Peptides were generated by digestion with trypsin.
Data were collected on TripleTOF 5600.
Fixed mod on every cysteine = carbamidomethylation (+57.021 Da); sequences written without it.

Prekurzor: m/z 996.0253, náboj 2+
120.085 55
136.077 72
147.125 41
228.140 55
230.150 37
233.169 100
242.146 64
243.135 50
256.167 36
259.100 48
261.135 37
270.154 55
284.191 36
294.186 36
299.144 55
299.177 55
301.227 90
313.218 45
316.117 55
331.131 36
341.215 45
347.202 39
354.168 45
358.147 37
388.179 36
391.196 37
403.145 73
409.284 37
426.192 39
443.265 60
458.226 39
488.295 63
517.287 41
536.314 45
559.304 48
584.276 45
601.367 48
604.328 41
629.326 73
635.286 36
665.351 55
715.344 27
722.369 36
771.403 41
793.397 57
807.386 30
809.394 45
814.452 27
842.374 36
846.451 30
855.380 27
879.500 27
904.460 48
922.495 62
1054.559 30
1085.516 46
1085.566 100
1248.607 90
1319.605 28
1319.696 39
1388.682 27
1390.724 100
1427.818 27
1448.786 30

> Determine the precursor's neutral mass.
1990.036 Da, where the mass equals 2 times (m/z − 1.00728).

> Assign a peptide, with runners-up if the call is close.
FIGGLLAAYYLSGEEIFK [very strong]

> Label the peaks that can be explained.
mz,ion
136.077,immonium Y
233.169,a2
256.167,int LAA
294.186,y2
316.117,int GEE
403.145,int SGEE
488.295,b5
536.314,y4
601.367,b6
665.351,y5
722.369,y6
809.394,y7
904.460,y8-H2O
922.495,y8
1085.566,y9
1248.607,y10